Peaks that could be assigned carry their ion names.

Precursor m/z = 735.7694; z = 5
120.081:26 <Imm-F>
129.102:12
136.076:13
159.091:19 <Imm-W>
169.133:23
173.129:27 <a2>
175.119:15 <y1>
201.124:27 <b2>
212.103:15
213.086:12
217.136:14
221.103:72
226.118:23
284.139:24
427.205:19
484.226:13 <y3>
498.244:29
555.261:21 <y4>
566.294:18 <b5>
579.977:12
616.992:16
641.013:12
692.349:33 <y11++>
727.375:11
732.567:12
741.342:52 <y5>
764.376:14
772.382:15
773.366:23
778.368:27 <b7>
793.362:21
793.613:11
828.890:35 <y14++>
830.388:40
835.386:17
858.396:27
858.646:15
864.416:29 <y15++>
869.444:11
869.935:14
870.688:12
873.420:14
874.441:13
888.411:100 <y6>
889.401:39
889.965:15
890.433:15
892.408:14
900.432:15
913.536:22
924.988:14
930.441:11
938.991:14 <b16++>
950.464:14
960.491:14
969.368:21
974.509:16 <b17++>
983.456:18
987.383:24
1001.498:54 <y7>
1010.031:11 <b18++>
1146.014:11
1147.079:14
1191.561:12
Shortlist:
1) VTVEHPDKLEEKFPQVAATGDGPDIIFWAH(+57.02)DR, 0.20
2) VTVEHPDKLEEKFPQVAATGDGPDIIFWAHD(+57.02)R, 0.20
3) none of these, 0.60
The site of the modification is ambiguous.
Measured neutral mass: 3673.811 Da

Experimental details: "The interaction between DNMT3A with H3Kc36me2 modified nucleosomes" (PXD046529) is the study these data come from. Species sampled: Homo sapiens. DNMT3A1(1-427):H3Kc36me2 nucleosome complex cross-linked with EDC/sulfo-NHS, high-MW SDS-PAGE bands excised, trypsin digested, StageTip desalted; EASY-Spray 50 cm C18 nanoLC, Orbitrap Fusion Lumos, DDA, HCD, high/high acquisition. Sample details: material: recombinant DNMT3A1 (1-427) in complex with H3Kc36me2 nucleosomes; treatment: EDC/sulfo-NHS cross-linking; extract: gel bands above DNMT3A1 1-427, tryptic digest. The protein sample was treated with trypsin for digestion. Source instrument: Orbitrap Fusion Lumos.